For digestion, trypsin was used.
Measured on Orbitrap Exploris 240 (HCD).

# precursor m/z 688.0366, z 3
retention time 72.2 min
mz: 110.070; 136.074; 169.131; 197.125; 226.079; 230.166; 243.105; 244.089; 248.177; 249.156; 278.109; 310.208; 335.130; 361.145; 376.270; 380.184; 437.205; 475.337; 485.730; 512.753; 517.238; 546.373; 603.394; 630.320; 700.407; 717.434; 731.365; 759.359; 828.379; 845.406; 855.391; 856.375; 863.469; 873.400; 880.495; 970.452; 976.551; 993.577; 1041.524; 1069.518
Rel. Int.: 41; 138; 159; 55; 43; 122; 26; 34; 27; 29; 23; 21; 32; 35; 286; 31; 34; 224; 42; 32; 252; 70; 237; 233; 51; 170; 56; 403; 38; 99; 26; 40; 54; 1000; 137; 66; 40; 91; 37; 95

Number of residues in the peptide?
Residue count: 15.

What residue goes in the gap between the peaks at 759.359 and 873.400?
Measured gap 114.041 versus residue mass 114.043: a match to asparagine (N).

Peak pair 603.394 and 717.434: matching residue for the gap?
The gap is 114.040, which matches asparagine (N), residue mass 114.043.

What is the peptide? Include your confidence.
[TMT6plex]-DGDLENPVLYNGAVK[TMT6plex] (confidence 99%)

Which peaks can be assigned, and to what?
376.270 y1, 475.337 y2, 546.373 y3, 603.394 y4, 717.434 y5, 880.495 y6, 993.577 y7, 517.238 b3, 630.320 b4, 759.359 b5, 873.400 b6, 970.452 b7, 1069.518 b8, 700.407 y5-NH3, 863.469 y6-NH3, 976.551 y7-NH3, 855.391 b6-H2O, 856.375 b6-NH3, 731.365 a5, 845.406 a6, 1041.524 a8, 169.131 PV-CO internal, 197.125 PV internal, 226.079 EN-H2O internal, 243.105 NGA internal, 244.089 EN internal, 278.109 YN internal, 310.208 PVL internal, 335.130 YNG internal, 136.074 imm(Y), 230.166 tag ion